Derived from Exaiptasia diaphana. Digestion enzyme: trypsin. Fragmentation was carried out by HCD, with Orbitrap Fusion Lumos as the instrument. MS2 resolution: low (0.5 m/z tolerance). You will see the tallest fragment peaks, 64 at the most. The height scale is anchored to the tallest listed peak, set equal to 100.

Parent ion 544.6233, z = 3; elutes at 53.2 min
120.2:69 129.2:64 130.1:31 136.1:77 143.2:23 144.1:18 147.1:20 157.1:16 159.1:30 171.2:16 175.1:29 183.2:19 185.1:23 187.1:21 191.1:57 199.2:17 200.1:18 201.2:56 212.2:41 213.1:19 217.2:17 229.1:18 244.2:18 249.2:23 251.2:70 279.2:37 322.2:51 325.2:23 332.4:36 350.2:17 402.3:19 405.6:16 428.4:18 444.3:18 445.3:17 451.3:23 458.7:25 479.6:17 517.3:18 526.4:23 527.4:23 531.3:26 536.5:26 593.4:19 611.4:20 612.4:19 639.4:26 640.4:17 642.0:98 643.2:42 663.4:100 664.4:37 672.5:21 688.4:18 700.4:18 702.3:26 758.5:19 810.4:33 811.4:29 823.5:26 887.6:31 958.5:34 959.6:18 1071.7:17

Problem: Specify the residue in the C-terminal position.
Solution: R, arginine.

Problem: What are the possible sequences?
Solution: YWPNLAEDLKVQR
Est. probability: 99%

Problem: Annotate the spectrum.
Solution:
ion	m/z
y11++	642.0
imm. Y	136.1
a2+	322.2
y8+	958.5
y7+	887.6
imm. W	159.1
y1+	175.1
y9++	536.5
y6+	758.5
y10++	593.4
y3+	402.3
y7++	444.3
y8+ isotope	959.6
b2+	350.2
y9+	1071.7
y1-H2O+	157.1

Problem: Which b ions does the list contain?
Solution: b2.

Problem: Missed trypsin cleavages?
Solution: Missed cleavage count: 1; located after K10.

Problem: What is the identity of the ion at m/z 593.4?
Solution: mz=593.4; ion=y10++; description=the last 10 residues (NLAEDLKVQR), charge 2+